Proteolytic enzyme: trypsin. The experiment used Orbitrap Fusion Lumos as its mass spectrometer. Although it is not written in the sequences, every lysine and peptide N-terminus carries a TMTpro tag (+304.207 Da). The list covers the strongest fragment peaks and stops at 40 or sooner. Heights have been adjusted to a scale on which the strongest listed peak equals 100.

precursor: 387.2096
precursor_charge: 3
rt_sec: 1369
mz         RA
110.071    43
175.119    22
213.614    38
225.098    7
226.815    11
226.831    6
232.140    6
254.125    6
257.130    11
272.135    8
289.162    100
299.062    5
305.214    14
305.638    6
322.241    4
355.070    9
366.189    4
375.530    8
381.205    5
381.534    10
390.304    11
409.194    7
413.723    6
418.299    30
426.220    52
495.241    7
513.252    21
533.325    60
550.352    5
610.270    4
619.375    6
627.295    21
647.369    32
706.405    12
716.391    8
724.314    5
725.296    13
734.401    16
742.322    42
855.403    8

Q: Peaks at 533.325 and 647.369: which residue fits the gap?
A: Between the peaks lies a gap of 114.044, matching asparagine (N), for which the residue mass is 114.043.

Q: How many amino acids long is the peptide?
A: 8 residues long.

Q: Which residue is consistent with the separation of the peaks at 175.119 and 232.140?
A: That is a gap of 57.021, so it matches glycine (G) (residue mass 57.021).

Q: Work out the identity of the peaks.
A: 110.071 -> immonium H | 175.119 -> y1 | 213.614 -> y4 2+ | 225.098 -> SH internal | 232.140 -> y2 | 257.130 -> y5 2+ | 272.135 -> y3-NH3 | 289.162 -> y3 | 305.214 -> tag ion | 305.638 -> y6-NH3 2+ | 381.205 -> p-H2O 3+ | 381.534 -> p-NH3 3+ | 390.304 -> a1 | 409.194 -> y4-NH3 | 418.299 -> b1 | 426.220 -> y4 | 495.241 -> y5-H2O | 513.252 -> y5 | 533.325 -> b2 | 610.270 -> y6-NH3 | 619.375 -> a3 | 627.295 -> y6 | 647.369 -> b3 | 706.405 -> a4 | 716.391 -> b4-H2O | 724.314 -> y7-H2O | 725.296 -> y7-NH3 | 734.401 -> b4 | 742.322 -> y7

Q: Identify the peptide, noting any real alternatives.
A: IDNSHGGR
Confidence: confident

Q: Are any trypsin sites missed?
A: No missed cleavages.